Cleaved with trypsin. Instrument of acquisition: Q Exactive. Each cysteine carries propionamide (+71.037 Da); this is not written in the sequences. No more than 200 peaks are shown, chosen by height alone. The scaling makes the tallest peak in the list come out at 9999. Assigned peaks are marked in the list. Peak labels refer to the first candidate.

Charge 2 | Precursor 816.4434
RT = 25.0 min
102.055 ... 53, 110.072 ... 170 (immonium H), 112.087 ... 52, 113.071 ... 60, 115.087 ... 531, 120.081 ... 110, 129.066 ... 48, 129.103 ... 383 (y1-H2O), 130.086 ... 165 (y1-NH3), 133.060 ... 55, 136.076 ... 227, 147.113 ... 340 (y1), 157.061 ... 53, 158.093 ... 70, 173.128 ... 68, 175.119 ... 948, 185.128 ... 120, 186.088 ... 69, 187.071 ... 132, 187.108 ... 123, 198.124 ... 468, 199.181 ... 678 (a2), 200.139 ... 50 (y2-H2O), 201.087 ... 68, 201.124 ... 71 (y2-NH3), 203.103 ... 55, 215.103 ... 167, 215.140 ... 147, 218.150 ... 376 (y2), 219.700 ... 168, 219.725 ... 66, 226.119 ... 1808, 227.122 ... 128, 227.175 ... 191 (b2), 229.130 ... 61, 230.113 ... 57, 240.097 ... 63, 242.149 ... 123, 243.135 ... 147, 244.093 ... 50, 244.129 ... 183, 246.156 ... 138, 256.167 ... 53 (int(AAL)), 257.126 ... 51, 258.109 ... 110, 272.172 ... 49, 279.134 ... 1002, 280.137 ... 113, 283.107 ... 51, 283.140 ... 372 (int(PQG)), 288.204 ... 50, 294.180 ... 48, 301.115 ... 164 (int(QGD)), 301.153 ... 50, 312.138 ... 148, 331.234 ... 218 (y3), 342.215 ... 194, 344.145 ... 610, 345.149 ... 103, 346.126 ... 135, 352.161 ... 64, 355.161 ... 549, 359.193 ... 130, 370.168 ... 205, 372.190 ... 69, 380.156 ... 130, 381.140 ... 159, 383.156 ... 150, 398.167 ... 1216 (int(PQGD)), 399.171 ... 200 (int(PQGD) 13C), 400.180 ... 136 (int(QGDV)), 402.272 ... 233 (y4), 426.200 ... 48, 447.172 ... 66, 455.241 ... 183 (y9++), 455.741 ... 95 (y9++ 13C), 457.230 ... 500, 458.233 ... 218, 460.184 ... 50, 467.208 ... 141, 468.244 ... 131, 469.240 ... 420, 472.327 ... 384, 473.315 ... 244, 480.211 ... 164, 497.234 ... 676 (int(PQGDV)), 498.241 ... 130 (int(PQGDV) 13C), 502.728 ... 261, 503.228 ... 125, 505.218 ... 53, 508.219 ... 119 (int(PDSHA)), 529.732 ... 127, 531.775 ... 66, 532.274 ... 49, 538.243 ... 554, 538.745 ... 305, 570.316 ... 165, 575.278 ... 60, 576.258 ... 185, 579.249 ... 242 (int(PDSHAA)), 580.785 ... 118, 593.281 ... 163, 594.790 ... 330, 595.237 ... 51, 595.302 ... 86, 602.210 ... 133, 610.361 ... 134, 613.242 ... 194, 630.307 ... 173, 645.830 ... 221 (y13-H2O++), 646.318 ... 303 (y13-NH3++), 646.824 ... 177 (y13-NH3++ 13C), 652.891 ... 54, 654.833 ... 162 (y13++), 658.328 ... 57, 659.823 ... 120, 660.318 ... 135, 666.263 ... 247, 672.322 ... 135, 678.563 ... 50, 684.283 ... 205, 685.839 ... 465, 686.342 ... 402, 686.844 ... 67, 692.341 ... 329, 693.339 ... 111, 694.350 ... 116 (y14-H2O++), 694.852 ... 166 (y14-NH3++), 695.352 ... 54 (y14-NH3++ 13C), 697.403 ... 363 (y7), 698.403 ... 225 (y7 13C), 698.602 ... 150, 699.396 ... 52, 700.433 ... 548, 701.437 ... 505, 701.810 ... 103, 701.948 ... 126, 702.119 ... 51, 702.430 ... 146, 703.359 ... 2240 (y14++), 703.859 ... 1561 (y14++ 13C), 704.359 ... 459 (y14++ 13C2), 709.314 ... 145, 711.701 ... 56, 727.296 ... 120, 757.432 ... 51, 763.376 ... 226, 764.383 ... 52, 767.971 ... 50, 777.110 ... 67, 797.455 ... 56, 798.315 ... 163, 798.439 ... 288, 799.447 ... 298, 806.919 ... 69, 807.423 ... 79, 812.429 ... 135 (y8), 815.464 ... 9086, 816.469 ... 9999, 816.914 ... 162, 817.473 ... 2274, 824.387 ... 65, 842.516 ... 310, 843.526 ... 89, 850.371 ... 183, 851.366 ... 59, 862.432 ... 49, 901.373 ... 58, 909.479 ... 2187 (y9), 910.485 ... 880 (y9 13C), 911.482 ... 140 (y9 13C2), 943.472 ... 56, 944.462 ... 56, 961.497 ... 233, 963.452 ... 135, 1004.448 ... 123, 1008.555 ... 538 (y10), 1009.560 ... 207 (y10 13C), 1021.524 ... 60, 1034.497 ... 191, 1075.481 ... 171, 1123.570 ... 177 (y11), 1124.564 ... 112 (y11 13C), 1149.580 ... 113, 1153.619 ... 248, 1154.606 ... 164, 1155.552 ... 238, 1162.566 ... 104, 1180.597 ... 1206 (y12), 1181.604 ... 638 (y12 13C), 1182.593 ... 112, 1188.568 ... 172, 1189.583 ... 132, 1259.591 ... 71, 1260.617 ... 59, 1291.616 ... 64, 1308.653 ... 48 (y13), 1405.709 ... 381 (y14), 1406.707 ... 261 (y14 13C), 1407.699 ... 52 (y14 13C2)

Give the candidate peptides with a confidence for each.
LIPQGDVPDSHAALAK
Assignment confidence: 0.99

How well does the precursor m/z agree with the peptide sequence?
The calculated m/z comes out at 816.4412, for an error of +2.7 ppm.

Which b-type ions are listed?
b2.

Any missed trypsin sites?
None.

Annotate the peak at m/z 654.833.
Assignment for m/z 654.833: y13++, i.e. the last 13 residues (QGDVPDSHAALAK), charge 2+.